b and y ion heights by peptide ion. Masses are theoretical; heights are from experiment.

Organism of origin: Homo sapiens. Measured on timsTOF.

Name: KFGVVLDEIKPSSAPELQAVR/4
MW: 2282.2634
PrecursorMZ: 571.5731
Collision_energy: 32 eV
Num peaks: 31
274.187 21 y(2)
276.171 37 b(2)
333.192 12 b(3)
345.224 42 y(3)
406.735 40 y(7)^2+
432.261 14 b(4)
473.283 100 y(4)
531.329 71 b(5)
586.367 68 y(5)
613.861 6 b(11)^2+
641.859 5 y(12)^2+
644.413 22 b(6)
657.377 38 b(12)^2+
698.401 15 y(13)^2+
700.893 22 b(13)^2+
715.410 98 y(6)
736.411 30 b(14)^2+
759.440 24 b(7)
784.938 23 b(15)^2+
812.462 56 y(7)
820.436 18 y(15)^2+
849.459 28 b(16)^2+
883.500 24 y(8)
888.483 17 b(8)
906.001 21 b(17)^2+
970.532 6 y(9)
1001.567 42 b(9)
1004.557 22 y(19)^2+
1057.564 15 y(10)
1129.662 9 b(10)
1313.746 18 b(12)

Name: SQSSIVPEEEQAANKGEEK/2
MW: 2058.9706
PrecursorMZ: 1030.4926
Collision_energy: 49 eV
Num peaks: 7
390.162 100 b(4)
590.314 66 y(5)
602.314 79 b(6)
704.357 94 y(6)
775.394 20 y(7)
974.490 58 y(9)
1285.591 13 b(12)

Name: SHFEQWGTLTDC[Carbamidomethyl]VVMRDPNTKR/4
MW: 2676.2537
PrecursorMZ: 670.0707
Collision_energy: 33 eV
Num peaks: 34
225.098 18 b(2)
251.108 25 b(4)^2+
303.214 5 y(2)
308.182 17 y(5)^2+
372.167 13 b(3)
408.177 16 b(6)^2+
436.688 8 b(7)^2+
443.746 12 y(7)^2+
487.212 23 b(8)^2+
501.209 31 b(4)
509.267 20 y(8)^2+
518.305 6 y(4)
558.801 60 y(9)^2+
594.278 21 b(10)^2+
608.335 17 y(10)^2+
615.357 71 y(5)
629.268 85 b(5)
651.791 13 b(11)^2+
688.350 54 y(11)^2+
730.384 14 y(6)
745.864 57 y(12)^2+
796.388 100 y(13)^2+
815.347 19 b(6)
852.930 64 y(14)^2+
872.369 35 b(7)
903.453 36 y(15)^2+
931.964 37 y(16)^2+
973.416 32 b(8)
974.446 8 b(16)^2+
1025.004 16 y(17)^2+
1031.959 11 b(17)^2+
1086.500 10 b(9)
1187.548 5 b(10)
1302.575 4 b(11)

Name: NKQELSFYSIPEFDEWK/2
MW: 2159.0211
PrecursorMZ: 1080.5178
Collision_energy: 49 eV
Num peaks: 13
333.192 71 y(2)
371.204 50 b(3)
462.235 73 y(3)
500.246 42 b(4)
577.262 92 y(4)
613.330 56 b(5)
724.330 80 y(5)
847.431 23 b(7)
950.425 15 y(7)
1010.494 42 b(8)
1063.510 62 y(8)
1097.526 100 b(9)
1313.605 38 y(10)

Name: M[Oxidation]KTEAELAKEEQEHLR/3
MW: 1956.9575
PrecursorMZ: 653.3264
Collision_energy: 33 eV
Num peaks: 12
425.262 37 y(3)
554.305 41 y(4)
682.363 77 y(5)
706.308 49 b(6)
791.397 66 y(13)^2+
811.406 21 y(6)
819.392 8 b(7)
835.888 100 b(14)^2+
841.921 80 y(14)^2+
892.430 67 b(15)^2+
940.448 42 y(7)
1147.566 20 b(10)

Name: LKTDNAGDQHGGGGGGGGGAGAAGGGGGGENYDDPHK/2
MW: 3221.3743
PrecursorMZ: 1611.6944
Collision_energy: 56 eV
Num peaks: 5
381.224 73 y(3)
496.251 100 y(4)
815.389 72 b(8)
888.385 76 y(7)
1245.513 11 y(12)

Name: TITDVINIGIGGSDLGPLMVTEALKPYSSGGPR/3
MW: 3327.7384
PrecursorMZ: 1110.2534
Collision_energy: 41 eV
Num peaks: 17
431.214 26 b(4)
530.282 52 b(5)
643.366 61 b(6)
757.409 86 b(7)
820.395 43 y(8)
870.493 100 b(8)
927.515 70 b(9)
930.488 91 y(18)^2+
1040.599 10 b(10)
1044.543 51 y(20)^2+
1088.059 73 y(21)^2+
1116.570 56 y(22)^2+
1145.081 54 y(23)^2+
1201.623 61 y(24)^2+
1230.134 60 y(25)^2+
1343.697 70 y(27)^2+
1400.239 51 y(28)^2+

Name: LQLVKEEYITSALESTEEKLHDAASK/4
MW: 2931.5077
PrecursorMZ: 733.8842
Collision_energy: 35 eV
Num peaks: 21
242.150 57 b(2)
355.234 100 b(3)
376.219 66 y(4)
435.246 67 y(8)^2+
502.277 95 b(8)^2+
614.812 57 y(11)^2+
628.305 20 y(6)
658.328 63 y(12)^2+
711.440 46 b(6)
722.849 60 y(13)^2+
741.389 35 y(7)
779.391 54 y(14)^2+
814.910 89 y(15)^2+
840.483 19 b(7)
858.426 92 y(16)^2+
869.484 38 y(8)
908.950 58 y(17)^2+
998.527 48 y(9)
1003.546 28 b(8)
1111.545 33 y(20)^2+
1116.630 65 b(9)

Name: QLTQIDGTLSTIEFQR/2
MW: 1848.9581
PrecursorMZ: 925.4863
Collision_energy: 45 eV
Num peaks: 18
242.150 100 b(2)
343.198 70 b(3)
471.256 51 b(4)
579.289 88 y(4)
584.340 83 b(5)
692.373 33 y(5)
699.367 23 b(6)
756.389 22 b(7)
793.420 77 y(6)
880.452 57 y(7)
970.520 87 b(9)
993.536 31 y(8)
1057.552 46 b(10)
1151.605 86 y(10)
1266.632 83 y(11)
1379.717 21 y(12)
1507.775 11 y(13)
1608.823 44 y(14)